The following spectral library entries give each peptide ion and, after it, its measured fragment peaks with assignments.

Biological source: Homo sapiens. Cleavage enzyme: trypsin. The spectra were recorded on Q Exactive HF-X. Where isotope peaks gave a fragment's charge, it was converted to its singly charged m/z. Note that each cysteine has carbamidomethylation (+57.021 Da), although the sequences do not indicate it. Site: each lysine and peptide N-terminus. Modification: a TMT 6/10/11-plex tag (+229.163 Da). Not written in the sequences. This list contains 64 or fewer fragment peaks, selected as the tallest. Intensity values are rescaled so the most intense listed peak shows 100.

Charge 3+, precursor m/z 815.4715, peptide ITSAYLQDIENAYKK
- 230.170 | 100 cleaved tag
- 2443.397 | 83
- 2287.272 | 48
- 765.434 | 42 b5
- 602.372 | 38 b4
- 376.275 | 36 y1
- 1323.803 | 29 y7
- 343.254 | 27 b1
- 1121.604 | 27 b8
- 1081.677 | 25 y5
- 315.259 | 21 a1
- 878.518 | 20 b6
- 136.076 | 18 imm(Y)
- 1210.719 | 16 y6
- 171.076 | 16
- 896.597 | 16 y3
- 967.634 | 16 y4
- 531.334 | 13 b3
- 2270.253 | 12
- 2426.376 | 12
- 733.534 | 12 y2
- 444.302 | 11 b2
- 1438.830 | 11 y8
- 244.093 | 9 internal QD
- 1566.889 | 9 y9
- 357.176 | 9 internal LQD
- 2102.152 | 9 y14
- 284.160 | 8
- 772.550 | 8
- 1679.973 | 8 y10
- 175.156 | 8
- 188.160 | 7
- 1167.679 | 7
- 577.410 | 6
- 925.552 | 6
- 1843.039 | 6 y11
- 1006.577 | 6 b7
- 157.133 | 5
- 737.439 | 5 a5
- 574.376 | 5 a4
- 243.134 | 5 internal IE
- 475.344 | 5
- 173.149 | 5
- 740.472 | 5
- 2086.144 | 5
- 584.362 | 5 b4-H2O
- 101.071 | 4 imm(Q)
- 2215.235 | 4
- 717.471 | 4
- 798.529 | 4
- 489.360 | 4
- 1549.865 | 4 y9-NH3
- 242.113 | 4 internal TSA-H2O
- 1054.596 | 4
- 1282.706 | 4
- 242.150 | 4 internal LQ
- 811.510 | 4
- 260.124 | 4 internal TSA
- 413.203 | 4
- 1234.687 | 3 b9
- 1363.726 | 3 b10
- 2132.147 | 3
- 229.166 | 3
- 423.187 | 3 internal TSAY
Probability correct: 0.99